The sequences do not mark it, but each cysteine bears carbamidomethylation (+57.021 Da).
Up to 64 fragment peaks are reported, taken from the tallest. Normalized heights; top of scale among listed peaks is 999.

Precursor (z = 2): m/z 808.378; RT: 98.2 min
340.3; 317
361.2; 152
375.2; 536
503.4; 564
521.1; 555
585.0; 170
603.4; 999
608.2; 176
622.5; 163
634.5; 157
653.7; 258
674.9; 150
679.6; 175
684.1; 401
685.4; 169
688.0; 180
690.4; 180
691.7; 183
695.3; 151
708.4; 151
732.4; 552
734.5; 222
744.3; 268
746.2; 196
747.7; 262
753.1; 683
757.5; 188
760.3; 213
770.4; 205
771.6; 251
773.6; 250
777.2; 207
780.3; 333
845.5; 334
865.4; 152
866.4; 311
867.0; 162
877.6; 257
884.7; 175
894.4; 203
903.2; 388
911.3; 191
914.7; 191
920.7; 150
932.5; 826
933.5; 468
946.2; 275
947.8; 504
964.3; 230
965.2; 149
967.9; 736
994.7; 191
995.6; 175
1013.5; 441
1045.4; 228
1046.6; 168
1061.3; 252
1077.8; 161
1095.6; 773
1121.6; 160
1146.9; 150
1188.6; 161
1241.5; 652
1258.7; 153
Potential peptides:
1. [Formyl]-ELSYYSLEDLNNK, probability 0.85
PTMs: formylation on the N-terminus; Chemical formula: C71H106N16O27; Backbone bonds with an ion: 7 of 12; Taxon: Homo sapiens; Measured neutral mass: 1614.741 Da
Peak labels:
  603.4 y5
  932.5 y8
  1095.6 y9
  1241.5 b10
  732.4 y6
  375.2 y3
  933.5 y8 iso1
  1013.5 b8
  845.5 y7
  340.3 b3-H2O
  1258.7 y10

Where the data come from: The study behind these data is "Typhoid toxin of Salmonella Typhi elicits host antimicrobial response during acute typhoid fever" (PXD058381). Organism(s): Homo sapiens. The digestion used trypsin. MS/MS on LTQ Orbitrap Elite, fragmentation by CID. Fragments were measured at unit resolution, so match them within 0.5 m/z.